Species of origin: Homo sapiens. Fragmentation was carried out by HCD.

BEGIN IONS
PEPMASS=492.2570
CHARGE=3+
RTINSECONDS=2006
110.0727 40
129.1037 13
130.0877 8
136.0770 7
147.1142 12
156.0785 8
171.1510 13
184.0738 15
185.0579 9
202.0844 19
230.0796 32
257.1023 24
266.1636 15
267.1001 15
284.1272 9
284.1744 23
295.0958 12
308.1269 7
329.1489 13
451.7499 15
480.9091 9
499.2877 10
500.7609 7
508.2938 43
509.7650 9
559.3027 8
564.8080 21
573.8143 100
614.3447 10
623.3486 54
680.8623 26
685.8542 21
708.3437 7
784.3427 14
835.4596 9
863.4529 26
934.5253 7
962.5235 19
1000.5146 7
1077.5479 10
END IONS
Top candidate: NDVMIRKEAYVH
Match probability: 0.99
Other possibilities: none
Modifications: none | Formula: C64H103N19O19S | Calculated mass: 1473.7398 Da | Backbone bonds with an ion: 6 of 11 | Measured neutral mass: 1473.749 Da
Peak identities: 156.0785 y1, 451.7499 y7++, 508.2938 y8++, 573.8143 y9++, 623.3486 y10++, 680.8623 y11++, 230.0796 b2, 329.1489 b3, 499.2877 y8-H2O++, 564.8080 y9-H2O++, 614.3447 y10-H2O++, 202.0844 a2, 110.0727 Imm-H, 136.0770 Imm-Y